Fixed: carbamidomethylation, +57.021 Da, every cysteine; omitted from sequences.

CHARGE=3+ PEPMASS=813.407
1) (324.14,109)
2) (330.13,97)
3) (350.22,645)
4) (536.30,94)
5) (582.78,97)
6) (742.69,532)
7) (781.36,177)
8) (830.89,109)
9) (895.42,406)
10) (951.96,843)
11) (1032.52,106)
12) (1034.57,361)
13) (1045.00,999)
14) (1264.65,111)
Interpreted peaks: 324.14 int HW, 350.22 b3, 536.30 b4, 582.78 y9 2+, 742.69 y18 3+, 781.36 y13 2+, 830.89 y14 2+, 895.42 y15 2+, 951.96 y16 2+, 1045.00 y17 2+
Candidate peptides:
#1 VLHWIEVGQPDADRLTWCSR	very likely
Bonds covered: 7 of 19
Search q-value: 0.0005
From protein: YaeQ family protein (PP_1476, Q88MU2)
Protein positions: 78-97
Organism: Pseudomonas putida
Neutral mass: 2437.199 Da
Order not shown by the fragments: V1-L2, G8-D11, A12-R20

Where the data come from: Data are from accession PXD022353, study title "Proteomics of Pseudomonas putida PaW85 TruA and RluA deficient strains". The sample was obtained from Pseudomonas putida KT2440. Sample details: strain: PaW85 (KT2440 isogenic); material: whole cells; genotype: rluA deletion; medium: M9 glucose + casamino acids; time: mid-log phase. Digestion protease: trypsin. The spectra were recorded on LTQ Orbitrap XL.